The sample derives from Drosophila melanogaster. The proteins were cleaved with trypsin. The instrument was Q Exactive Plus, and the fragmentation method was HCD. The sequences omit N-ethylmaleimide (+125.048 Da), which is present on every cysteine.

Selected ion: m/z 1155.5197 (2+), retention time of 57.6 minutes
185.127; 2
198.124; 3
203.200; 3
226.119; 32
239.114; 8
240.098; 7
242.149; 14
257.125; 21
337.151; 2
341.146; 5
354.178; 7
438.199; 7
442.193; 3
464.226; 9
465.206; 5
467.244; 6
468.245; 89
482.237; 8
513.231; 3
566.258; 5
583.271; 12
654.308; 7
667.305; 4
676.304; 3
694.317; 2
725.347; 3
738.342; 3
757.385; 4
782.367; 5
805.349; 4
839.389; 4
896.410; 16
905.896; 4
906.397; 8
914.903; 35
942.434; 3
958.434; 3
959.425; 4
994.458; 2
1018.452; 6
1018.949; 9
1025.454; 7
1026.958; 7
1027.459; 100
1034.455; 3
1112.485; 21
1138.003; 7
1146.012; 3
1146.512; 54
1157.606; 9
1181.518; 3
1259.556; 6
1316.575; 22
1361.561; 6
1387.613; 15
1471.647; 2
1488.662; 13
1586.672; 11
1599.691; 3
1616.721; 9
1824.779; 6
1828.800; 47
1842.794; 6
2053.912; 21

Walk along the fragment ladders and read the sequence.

The precursor ion at m/z 1155.5197 carries charge 2+, so its neutral mass is 2309.025 Da.

y series, reading in from the C-terminus, initial value water plus a proton (19.018):
y1 185.127: +166.109 = R(+10.01)
y2 242.149: +57.022 = G
y4 468.245: +226.096 = possibly E + P (order not shown)
y5 583.271: +115.026 = D
y6 654.308: +71.037 = A
y7 725.347: +71.039 = A
y8 782.367: +57.020 = G
y9 839.389: +57.022 = G
y10 896.410: +57.021 = G
y11 1025.454: +129.044 = E
y12 1112.485: +87.031 = S
y13 1259.556: +147.071 = F
y14 1316.575: +57.019 = G
y15 1387.613: +71.038 = A
y16 1488.662: +101.049 = T
y17 1616.721: +128.059 = Q
y19 1828.800: +212.079 = possibly D + P (order not shown)
y21 2053.912: +225.112 = possibly P + Q (order not shown)
Step from the final y ion to the whole peptide (MH+): 256.12 = a mass that would fit Q + Q

b ladder, starting at 1.007 for a proton, read from the N-terminus:
b2 257.125: +256.118 = a mass that would fit Q + Q
b3 354.178: +97.053 = P
b4 482.237: +128.059 = Q
b6 694.317: +212.080 = possibly D + P (order not shown)
b(n) 994.458: +300.141 = possibly H + Y, or N + W (order not shown)
b(n) 1471.647: +477.189 = a gap, left open
b(n) 1842.794: +371.147 = a gap, left open

From these steps alone: [gap 256.118]PQ[gap 212.080]QTAGFSEGGGAAD[gap 226.096]GR[Label:13C(6)15N(4)].

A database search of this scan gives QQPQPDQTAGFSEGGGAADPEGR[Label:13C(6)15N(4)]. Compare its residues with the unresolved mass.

256.118 Da is QQ, whose residues add up to 256.117.
212.080 Da is PD, whose residues add up to 212.080.
226.096 Da is PE, whose residues add up to 226.095.
Peptide mass: 2309.018 Da (calculated).

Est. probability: 99%
Ion assignments: y21²⁺ (1027.459) | y4 (468.245) | parent-H2O²⁺ (1146.512) | y19 (1828.800) | y19²⁺ (914.903) | int(QP) (226.119) | y14 (1316.575) | y12 (1112.485) | y21 (2053.912) | b2 (257.125) | y10 (896.410) | y15 (1387.613) | y2 (242.149) | y16 (1488.662) | y5 (583.271) | y17 (1616.721) | b4-H2O (464.226) | y21-NH3²⁺ (1018.949) | b4 (482.237) | b8-NH3 (906.397) | b2-H2O (239.114) | int(PQPD) (438.199) | b2-NH3 (240.098) | b3 (354.178) | y11 (1025.454) | y6 (654.308) | y13 (1259.556) | b19-H2O (1824.779) | y21-H2O²⁺ (1018.452) | b19 (1842.794) | int(QPD) (341.146) | b4-NH3 (465.206) | int(PQPDQ) (566.258) | y8 (782.367) | y9 (839.389) | int(PQPDQT) (667.305) | y19-H2O²⁺ (905.896) | b7-NH3 (805.349) | int(QP-CO) (198.124) | y7 (725.347) | b6-H2O (676.304) | y17-NH3 (1599.691) | int(PDQT) (442.193) | b11-NH3 (1181.518) | y11²⁺ (513.231) | b10-NH3 (1034.455) | b6 (694.317) | b3-NH3 (337.151) | b9 (994.458) | b14 (1471.647) | y1 (185.127)